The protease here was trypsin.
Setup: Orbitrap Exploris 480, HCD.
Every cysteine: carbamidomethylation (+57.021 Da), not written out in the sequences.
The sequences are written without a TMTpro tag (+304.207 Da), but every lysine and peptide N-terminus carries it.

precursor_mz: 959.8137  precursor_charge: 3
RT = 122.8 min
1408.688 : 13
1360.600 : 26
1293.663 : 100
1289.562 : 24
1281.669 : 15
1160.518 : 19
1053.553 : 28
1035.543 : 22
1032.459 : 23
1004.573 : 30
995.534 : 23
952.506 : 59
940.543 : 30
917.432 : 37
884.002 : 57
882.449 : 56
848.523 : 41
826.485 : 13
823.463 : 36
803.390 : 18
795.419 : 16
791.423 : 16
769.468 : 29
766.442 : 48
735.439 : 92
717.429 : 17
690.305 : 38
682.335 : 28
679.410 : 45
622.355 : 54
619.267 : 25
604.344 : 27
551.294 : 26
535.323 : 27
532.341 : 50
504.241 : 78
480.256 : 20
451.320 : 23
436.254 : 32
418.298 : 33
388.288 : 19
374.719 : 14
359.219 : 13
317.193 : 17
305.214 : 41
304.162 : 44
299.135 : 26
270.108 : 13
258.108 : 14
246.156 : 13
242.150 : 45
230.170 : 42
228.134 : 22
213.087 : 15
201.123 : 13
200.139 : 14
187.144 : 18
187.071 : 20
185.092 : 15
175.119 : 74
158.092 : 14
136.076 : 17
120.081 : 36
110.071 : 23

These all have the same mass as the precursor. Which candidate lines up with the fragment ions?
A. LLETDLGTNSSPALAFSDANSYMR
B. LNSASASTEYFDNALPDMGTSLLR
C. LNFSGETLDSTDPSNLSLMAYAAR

Selected: C, LNFSGETLDSTDPSNLSLMAYAAR.

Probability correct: 0.99
Marked peaks: imm(F) 120.08, imm(Y) 136.08, y1-NH3 158.09, y1 175.12, y2 246.16, int PSN 299.14, intact tag 305.21, y3 317.19, b1 418.30, y4 480.26, b2 532.34, y5 551.29, b3 679.41, y6 682.34, b4 766.44, y7 795.42, b5 823.46, y8 882.45, b6 952.51, y9 995.53, b7-H2O 1035.54, b7 1053.55, b9 1281.67, y12 1293.66, y13 1408.69
Apparently also in the isolation window: MVSLLQEKNDLQLQVQAEQDNLADAEER, charge 4, m/z 959.76; its peaks: y2 304.16, y4 504.24, b2 535.32, y5 619.27, b3 622.36, y6 690.31, b4 735.44, y7 803.39, b5 848.52, y8 917.43, y9 1032.46, y10 1160.52, y11 1289.56, y12 1360.60